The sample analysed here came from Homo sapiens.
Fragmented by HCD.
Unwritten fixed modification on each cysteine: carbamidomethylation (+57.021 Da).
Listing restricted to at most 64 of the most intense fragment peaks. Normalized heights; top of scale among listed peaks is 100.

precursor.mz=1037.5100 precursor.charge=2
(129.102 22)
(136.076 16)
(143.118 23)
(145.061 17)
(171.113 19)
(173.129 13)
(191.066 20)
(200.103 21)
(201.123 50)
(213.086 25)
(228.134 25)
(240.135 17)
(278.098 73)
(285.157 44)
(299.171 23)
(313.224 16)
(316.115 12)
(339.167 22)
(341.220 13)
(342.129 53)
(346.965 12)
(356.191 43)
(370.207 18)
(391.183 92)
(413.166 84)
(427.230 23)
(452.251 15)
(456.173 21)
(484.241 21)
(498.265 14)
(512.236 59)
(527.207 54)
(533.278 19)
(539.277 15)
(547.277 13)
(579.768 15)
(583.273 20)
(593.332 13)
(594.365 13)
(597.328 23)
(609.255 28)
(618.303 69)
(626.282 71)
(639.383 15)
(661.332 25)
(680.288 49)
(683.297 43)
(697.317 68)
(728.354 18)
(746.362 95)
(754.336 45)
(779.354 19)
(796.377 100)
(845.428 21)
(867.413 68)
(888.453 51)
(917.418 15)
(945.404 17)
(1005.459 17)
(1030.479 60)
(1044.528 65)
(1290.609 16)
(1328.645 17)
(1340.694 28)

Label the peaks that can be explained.
m/z 191.07: y2
m/z 278.10: y3
m/z 391.18: y4
m/z 547.28: y6
m/z 618.30: y7
m/z 746.36: y8
m/z 845.43: y9
m/z 1044.53: y12
m/z 171.11: b2
m/z 285.16: b3
m/z 626.28: b6
m/z 697.32: b7
m/z 796.38: b8
m/z 867.41: b9
m/z 1030.48: b10
m/z 1328.65: b14
m/z 728.35: y8-H2O
m/z 609.26: b6-NH3
m/z 680.29: b7-NH3
m/z 779.35: b8-NH3
m/z 143.12: a2
m/z 145.06: int SG
m/z 173.13: int LS-CO
m/z 200.10: int QA
m/z 201.12: int LS
m/z 213.09: int PD
m/z 228.13: int IN
m/z 299.17: int AVQ
m/z 316.12: int DEA
m/z 341.22: int AGVL
m/z 342.13: int PDE
m/z 356.19: int VQAG
m/z 370.21: int AAVQ
m/z 413.17: int PDEA
m/z 456.17: int NPDE
m/z 512.24: int PDEAV
m/z 583.27: int PDEAVA
m/z 136.08: imm. Y

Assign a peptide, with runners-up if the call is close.
GINPDEAVAYGAAVQAGVLSGD (99%)